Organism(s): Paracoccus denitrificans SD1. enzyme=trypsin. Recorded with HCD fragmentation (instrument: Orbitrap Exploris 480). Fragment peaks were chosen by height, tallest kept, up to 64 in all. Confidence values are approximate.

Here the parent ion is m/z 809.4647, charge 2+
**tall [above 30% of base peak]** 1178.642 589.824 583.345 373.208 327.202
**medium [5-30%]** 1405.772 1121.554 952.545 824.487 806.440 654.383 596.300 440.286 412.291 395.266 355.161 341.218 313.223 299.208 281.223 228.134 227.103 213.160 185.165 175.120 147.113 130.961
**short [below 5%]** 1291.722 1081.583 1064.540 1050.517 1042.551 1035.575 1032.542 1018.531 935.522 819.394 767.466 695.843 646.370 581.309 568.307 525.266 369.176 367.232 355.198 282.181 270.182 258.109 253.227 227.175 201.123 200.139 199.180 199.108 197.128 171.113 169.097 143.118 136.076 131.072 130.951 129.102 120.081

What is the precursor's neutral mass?
Neutral mass: 1616.915 Da; formula: (m/z − 1.00728) × 2.

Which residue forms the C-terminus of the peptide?
Lysine, written K.

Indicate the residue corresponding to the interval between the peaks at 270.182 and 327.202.
The residue mass of glycine (G) is 57.021, which matches the gap of 57.020.

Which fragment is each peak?
129.102  y1-H2O
143.118  internal LG-CO
147.113  y1
169.097  internal AP
171.113  internal LG
185.165  a2
199.108  internal PE-CO
213.160  b2
227.103  internal PE
228.134  internal LGG
258.109  internal EQ
270.182  b3
282.181  internal LAP
299.208  a4
327.202  b4
341.218  internal LGGL
355.161  internal PEQ
355.198  y3-H2O
373.208  y3
395.266  internal LAPL
412.291  a5
440.286  b5
525.266  internal PEQGL
581.309  y11-NH3++
583.345  y5
589.824  y11++
596.300  internal PEQGLA
646.370  y12++
654.383  y6
767.466  y7
824.487  y8
935.522  y9-NH3
952.545  y9
1035.575  b11
1081.583  y10
1178.642  y11
1291.722  y12
1405.772  y14

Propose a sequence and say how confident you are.
VLGGLPEQGLAPLPEK
Chance of being right: 0.99

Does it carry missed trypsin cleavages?
No site was missed.

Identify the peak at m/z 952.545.
That peak, m/z 952.545, is y9: the last 9 residues (QGLAPLPEK), charge 1+.